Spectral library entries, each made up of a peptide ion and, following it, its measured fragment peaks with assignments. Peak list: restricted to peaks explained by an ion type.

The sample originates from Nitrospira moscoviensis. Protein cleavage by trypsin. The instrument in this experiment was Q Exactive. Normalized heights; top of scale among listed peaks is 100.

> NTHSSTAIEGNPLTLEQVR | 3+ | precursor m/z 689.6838
m/z=158.09, I=10 (y1-NH3);
m/z=175.12, I=68 (y1);
m/z=274.19, I=8 (y2);
m/z=402.24, I=18 (y3);
m/z=469.27, I=17 (y8-H2O 2+);
m/z=478.28, I=18 (y8 2+);
m/z=527.22, I=9 (b5);
m/z=531.28, I=39 (y4);
m/z=610.26, I=8 (b6-H2O);
m/z=644.37, I=40 (y5);
m/z=671.30, I=17 (a7);
m/z=681.29, I=29 (b7-H2O);
m/z=699.30, I=39 (b7);
m/z=745.41, I=100 (y6);
m/z=812.39, I=34 (b8);
m/z=858.50, I=30 (y7);
m/z=941.43, I=9 (b9);
m/z=955.55, I=72 (y8);
m/z=998.45, I=13 (b10);
m/z=1112.49, I=22 (b11);
m/z=1126.62, I=13 (y10)
Confidence: confident

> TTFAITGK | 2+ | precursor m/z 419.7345
m/z=74.06, I=46 (a1);
m/z=84.08, I=15 (imm K-NH3);
m/z=86.10, I=29 (imm L/I);
m/z=101.11, I=2 (imm K);
m/z=120.08, I=57 (imm F);
m/z=129.10, I=28 (y1-H2O);
m/z=130.09, I=100 (y1-NH3);
m/z=131.08, I=2 (internal TG-CO);
m/z=141.07, I=4 (internal TG-H2O);
m/z=147.11, I=19 (y1);
m/z=157.13, I=4 (internal AI-CO);
m/z=159.08, I=8 (internal TG);
m/z=175.11, I=74 (a2);
m/z=185.09, I=15 (b2-H2O);
m/z=185.13, I=4 (internal AI);
m/z=186.12, I=9 (y2-H2O);
m/z=187.11, I=2 (y2-NH3);
m/z=191.12, I=10 (internal FA-CO);
m/z=197.13, I=2 (internal IT-H2O);
m/z=203.10, I=29 (b2);
m/z=204.13, I=33 (y2);
m/z=215.14, I=7 (internal IT);
m/z=219.11, I=22 (internal FA);
m/z=221.13, I=16 (internal TF-CO);
m/z=231.11, I=3 (internal TF-H2O);
m/z=249.12, I=7 (internal TF);
m/z=286.17, I=3 (internal AIT);
m/z=287.17, I=9 (y3-H2O);
m/z=302.15, I=2 (internal TFA-H2O);
m/z=305.18, I=68 (y3);
m/z=318.69, I=2 (y6 2+);
m/z=320.16, I=6 (internal TFA);
m/z=332.16, I=4 (b3-H2O);
m/z=332.19, I=5 (internal FAI);
m/z=400.25, I=3 (y4-H2O);
m/z=433.24, I=4 (internal TFAI);
m/z=471.29, I=1 (y5-H2O);
m/z=489.30, I=29 (y5);
m/z=618.36, I=2 (y6-H2O);
m/z=636.37, I=24 (y6)
Confidence: confident

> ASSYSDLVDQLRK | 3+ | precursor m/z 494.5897
m/z=112.09, I=20 (imm R-NH3);
m/z=129.10, I=27 (y1-H2O);
m/z=130.09, I=18 (y1-NH3);
m/z=131.08, I=33 (a2);
m/z=136.08, I=100 (imm Y);
m/z=141.07, I=8 (b2-H2O);
m/z=147.11, I=17 (y1);
m/z=159.08, I=23 (b2);
m/z=366.13, I=6 (internal YSD);
m/z=436.27, I=7 (y7 2+);
m/z=453.16, I=6 (internal SYSD);
m/z=537.29, I=11 (y9 2+);
m/z=544.35, I=25 (y4);
m/z=659.38, I=31 (y5);
m/z=758.45, I=22 (y6);
m/z=871.53, I=9 (y7);
m/z=1073.58, I=11 (y9)
Confidence: confident

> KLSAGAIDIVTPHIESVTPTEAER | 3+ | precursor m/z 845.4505
m/z=175.12, I=38 (y1);
m/z=207.12, I=40 (internal PH-CO);
m/z=224.17, I=10 (b2-H2O);
m/z=225.16, I=15 (b2-NH3);
m/z=235.12, I=66 (internal PH);
m/z=242.18, I=11 (b2);
m/z=287.13, I=33 (y2-NH3);
m/z=314.21, I=14 (internal IVT);
m/z=375.20, I=17 (y3);
m/z=477.24, I=13 (internal PHIE);
m/z=528.31, I=23 (b6);
m/z=652.37, I=35 (b13 2+);
m/z=684.85, I=16 (y12 2+);
m/z=702.34, I=46 (y6);
m/z=733.37, I=40 (y13 2+);
m/z=756.42, I=33 (b8);
m/z=773.43, I=13 (b15 2+);
m/z=803.39, I=43 (y7);
m/z=869.51, I=12 (b9);
m/z=902.45, I=24 (y8);
m/z=968.57, I=20 (b10);
m/z=989.48, I=58 (y9);
m/z=1068.04, I=19 (y20 2+);
m/z=1069.62, I=25 (b11);
m/z=1118.52, I=100 (y10);
m/z=1147.08, I=19 (y22 2+);
m/z=1231.60, I=83 (y11);
m/z=1465.72, I=82 (y13);
m/z=1566.77, I=34 (y14);
m/z=1665.84, I=16 (y15)
Confidence: confident

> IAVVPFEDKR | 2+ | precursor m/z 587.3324
m/z=84.04, I=1 (imm E-H2O);
m/z=84.08, I=5 (imm K-NH3);
m/z=86.10, I=40 (imm L/I);
m/z=112.09, I=2 (imm R-NH3);
m/z=143.12, I=2 (internal AV-CO);
m/z=157.13, I=20 (a2);
m/z=171.11, I=7 (internal AV);
m/z=171.15, I=14 (internal VV-CO);
m/z=175.12, I=33 (y1);
m/z=185.13, I=96 (b2);
m/z=197.13, I=1 (internal VP);
m/z=199.14, I=4 (internal VV);
m/z=217.13, I=6 (internal PF-CO);
m/z=245.13, I=4 (internal PF);
m/z=270.18, I=4 (internal AVV);
m/z=284.20, I=71 (b3);
m/z=303.21, I=59 (y2);
m/z=347.68, I=2 (y5 2+);
m/z=355.27, I=6 (a4);
m/z=374.17, I=3 (internal PFE);
m/z=383.26, I=2 (b4);
m/z=387.20, I=1 (y6-H2O 2+);
m/z=396.20, I=30 (y6 2+);
m/z=418.24, I=4 (y3);
m/z=445.74, I=2 (y7 2+);
m/z=446.24, I=2 (y7 2+ isotope);
m/z=489.20, I=6 (internal PFED);
m/z=547.28, I=5 (y4);
m/z=694.35, I=7 (y5);
m/z=774.37, I=5 (y6-NH3);
m/z=791.40, I=100 (y6);
m/z=890.47, I=15 (y7);
m/z=989.54, I=10 (y8)
Confidence: confident